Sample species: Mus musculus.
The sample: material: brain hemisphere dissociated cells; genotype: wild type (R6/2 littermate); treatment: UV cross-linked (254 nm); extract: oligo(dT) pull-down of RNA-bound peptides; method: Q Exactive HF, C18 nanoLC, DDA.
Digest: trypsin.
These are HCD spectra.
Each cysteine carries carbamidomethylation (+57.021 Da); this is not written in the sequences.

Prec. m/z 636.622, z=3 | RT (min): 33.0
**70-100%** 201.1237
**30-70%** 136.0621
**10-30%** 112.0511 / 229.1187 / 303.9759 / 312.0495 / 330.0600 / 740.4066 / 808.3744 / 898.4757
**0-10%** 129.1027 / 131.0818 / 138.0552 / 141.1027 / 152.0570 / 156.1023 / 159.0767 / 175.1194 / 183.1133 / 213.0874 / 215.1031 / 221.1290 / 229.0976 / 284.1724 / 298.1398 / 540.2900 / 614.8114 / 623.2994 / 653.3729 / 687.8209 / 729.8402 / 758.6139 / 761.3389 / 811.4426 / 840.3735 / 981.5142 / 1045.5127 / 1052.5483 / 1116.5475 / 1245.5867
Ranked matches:
1) DISAM[+15.9949]EEAM[+15.9949]SASLQQHK [very high, 99%]
Modified residues: oxidation on M5 and oxidation on M9 | Chemical formula: C76H126N22O31S2 | Explained intensity: 58%
Fragment matches: 284.1724 is y2, 540.2900 is y4, 653.3729 is y5, 740.4066 is y6, 811.4426 is y7, 898.4757 is y8, 1045.5127 is y9, 1116.5475 is y10, 1245.5867 is y11, 623.2994 is y11(2+), 687.8209 is y12(2+), 761.3389 is y13(2+), 840.3735 is y15(2+), 229.1187 is b2, 129.1027 is y1-18, 981.5142 is y9-64, 1052.5483 is y10-64, 808.3744 is y15-64(2+), 298.1398 is b3-18, 201.1237 is a2, 131.0818 is internal SA-28, 159.0767 is internal SA